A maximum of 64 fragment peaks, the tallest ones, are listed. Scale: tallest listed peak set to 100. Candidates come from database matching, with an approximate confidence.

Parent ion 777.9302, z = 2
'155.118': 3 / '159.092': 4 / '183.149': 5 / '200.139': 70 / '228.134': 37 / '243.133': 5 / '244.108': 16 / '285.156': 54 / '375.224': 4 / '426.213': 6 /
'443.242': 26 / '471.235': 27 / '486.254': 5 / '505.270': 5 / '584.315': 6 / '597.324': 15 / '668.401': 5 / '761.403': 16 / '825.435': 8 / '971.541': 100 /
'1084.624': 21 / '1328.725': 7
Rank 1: [Carbamidomethyl]-GIGWIPIGSLEVEK - uncertain
Fragment matches:
imm W: 159.092
a2+: 200.139
b2+: 228.134
int(LE): 243.133
int(GW): 244.108
b3+: 285.156
y3+: 375.224
a4+: 443.242
b4+: 471.235
y4-H2O+: 486.254
b5+: 584.315
int(PIGSLE): 597.324
y7+: 761.403
y9+: 971.541
y10+: 1084.624

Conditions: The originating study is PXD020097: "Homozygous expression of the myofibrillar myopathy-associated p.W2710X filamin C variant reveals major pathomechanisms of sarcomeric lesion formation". Organism: Mus musculus. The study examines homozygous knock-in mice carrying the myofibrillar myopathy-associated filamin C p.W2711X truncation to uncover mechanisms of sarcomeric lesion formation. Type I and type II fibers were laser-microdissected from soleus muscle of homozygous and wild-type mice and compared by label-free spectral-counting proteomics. Experimental condition: material: soleus muscle fiber sarcoplasm, laser-microdissected; extract: tryptic digest. Protease used: trypsin. Mass spectrometer: Q Exactive.